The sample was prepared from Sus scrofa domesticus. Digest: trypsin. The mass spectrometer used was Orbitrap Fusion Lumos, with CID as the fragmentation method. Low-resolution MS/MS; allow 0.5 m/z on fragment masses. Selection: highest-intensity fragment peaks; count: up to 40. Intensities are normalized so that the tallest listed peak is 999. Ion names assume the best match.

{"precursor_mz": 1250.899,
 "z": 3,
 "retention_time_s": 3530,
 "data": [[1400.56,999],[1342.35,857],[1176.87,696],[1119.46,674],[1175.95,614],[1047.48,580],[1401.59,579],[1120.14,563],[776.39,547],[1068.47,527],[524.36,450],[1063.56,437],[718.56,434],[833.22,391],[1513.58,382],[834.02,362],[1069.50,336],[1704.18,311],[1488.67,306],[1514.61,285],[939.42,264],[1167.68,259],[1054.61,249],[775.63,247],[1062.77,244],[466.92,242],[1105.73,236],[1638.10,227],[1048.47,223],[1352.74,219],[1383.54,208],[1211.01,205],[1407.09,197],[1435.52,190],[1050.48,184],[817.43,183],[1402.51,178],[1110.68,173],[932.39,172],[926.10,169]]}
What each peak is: y5 at 776.39 | y6 +Y at 939.42 | y7 +E at 1068.47 | y10 +C(cam)GD at 1400.56 | y11 +I at 1513.58 | y22^2 at 1352.74 | y26^2 at 1704.18 | b3 +(tmt)-DK(tmt)D at 817.43 | b4 +D at 932.39 | b4^2 at 466.92 | b5 +D at 1047.48 | b5^2 at 524.36 | b9 at 1435.52 | b9^2 at 718.56 | b10^2 +D at 775.63 | b11^2 +D at 833.22 | b13^2 +AN at 926.10 | b15^2 +C(cam)N at 1062.77 | b16^2 +L at 1119.46 | b17^2 +I at 1175.95 | b20^2 +C(cam)GD at 1342.35 | b25^2 at 1638.10 | y7-18 at 1050.48 | y10-17 at 1383.54 | b16-18^2 at 1110.68 | b5 iso1 at 1048.47 | y7 iso1 at 1069.50 | y10 iso1 at 1401.59 | y11 iso1 at 1514.61
Putative peptide: (tmt)-DK(tmt)DDDGSEDDDANC(cam)NLIC(cam)GDEYGLETK(tmt) (near certain, 99%)
Modified residues: a TMT 6/10/11-plex tag on the N-terminus, a TMT 6/10/11-plex tag on K2, carbamidomethylation on C14, carbamidomethylation on C18 and a TMT 6/10/11-plex tag on K27
Calculated monoisotopic mass: 3749.6765 Da
Explained intensity: 75%
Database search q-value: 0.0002
Order not shown by the fragments: K2-D3, G6-D9, A12-N13, C14-N15, C18-D20, G23-E25, T26-K27